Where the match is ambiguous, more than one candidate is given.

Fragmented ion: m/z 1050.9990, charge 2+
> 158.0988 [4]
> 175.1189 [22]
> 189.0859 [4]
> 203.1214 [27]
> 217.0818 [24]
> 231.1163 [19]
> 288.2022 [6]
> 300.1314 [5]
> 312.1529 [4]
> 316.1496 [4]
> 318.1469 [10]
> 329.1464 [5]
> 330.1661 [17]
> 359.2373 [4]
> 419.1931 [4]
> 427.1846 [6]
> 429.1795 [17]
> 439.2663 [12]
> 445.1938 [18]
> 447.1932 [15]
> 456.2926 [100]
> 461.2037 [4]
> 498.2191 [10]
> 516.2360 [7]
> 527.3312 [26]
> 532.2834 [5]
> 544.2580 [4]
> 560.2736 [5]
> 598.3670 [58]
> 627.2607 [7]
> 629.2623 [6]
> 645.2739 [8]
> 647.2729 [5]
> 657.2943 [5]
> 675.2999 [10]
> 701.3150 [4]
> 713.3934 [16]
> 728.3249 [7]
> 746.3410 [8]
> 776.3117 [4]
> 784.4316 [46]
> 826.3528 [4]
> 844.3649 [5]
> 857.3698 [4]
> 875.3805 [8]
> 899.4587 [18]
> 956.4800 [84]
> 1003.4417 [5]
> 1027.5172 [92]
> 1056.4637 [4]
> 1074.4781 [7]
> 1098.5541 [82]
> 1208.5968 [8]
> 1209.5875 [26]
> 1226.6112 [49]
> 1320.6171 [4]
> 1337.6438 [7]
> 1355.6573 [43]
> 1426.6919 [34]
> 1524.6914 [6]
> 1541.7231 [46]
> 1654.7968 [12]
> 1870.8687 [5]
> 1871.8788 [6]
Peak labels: 175.1189 = y(1); 288.2022 = y(2); 359.2373 = y(3); 456.2926 = y(4); 527.3312 = y(5); 598.3670 = y(6); 713.3934 = y(7); 784.4316 = y(8); 899.4587 = y(9); 956.4800 = y(10); 1027.5172 = y(11); 1098.5541 = y(12); 1226.6112 = y(13); 1355.6573 = y(14); 1426.6919 = y(15); 1541.7231 = y(16); 1654.7968 = y(17); 1870.8687 = y(19); 231.1163 = b(2); 318.1469 = b(3); 447.1932 = b(4); 560.2736 = b(5); 675.2999 = b(6); 746.3410 = b(7); 875.3805 = b(8); 1003.4417 = b(9); 1074.4781 = b(10); 439.2663 = y(4)-NH3; 1208.5968 = y(13)-H2O; 1209.5875 = y(13)-NH3; 1337.6438 = y(14)-H2O; 1524.6914 = y(16)-NH3; 429.1795 = b(4)-H2O; 657.2943 = b(6)-H2O; 728.3249 = b(7)-H2O; 857.3698 = b(8)-H2O; 1056.4637 = b(10)-H2O; 203.1214 = a(2); 419.1931 = a(4); 532.2834 = a(5); 189.0859 = SE-CO internal; 217.0818 = SE internal; 312.1529 = SEL-H2O internal; 316.1496 = VSE internal; 329.1464 = AEQ internal; 330.1661 = SEL internal; 445.1938 = SELD internal; 1871.8788 = y(19) isotope
What it could be:
  MVSELDAEQAAGDADAAPALR	99%
Elemental formula: C86H141N25O34S; Calculated monoisotopic mass: 2099.9793 Da; Mass error: +2.0 ppm; Backbone bonds with an ion: 19 of 20; From protein: Leucine-binding protein domain-containing protein (FRAAL5631, Q0RE48); Position in protein: 308-328; Observed mass: 2099.983 Da; Order not shown by the fragments: M1-V2

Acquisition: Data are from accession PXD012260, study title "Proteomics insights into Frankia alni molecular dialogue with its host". The sample comes from Frankia alni ACN14a. Digestion protease: trypsin. Instrument for these spectra: Q Exactive.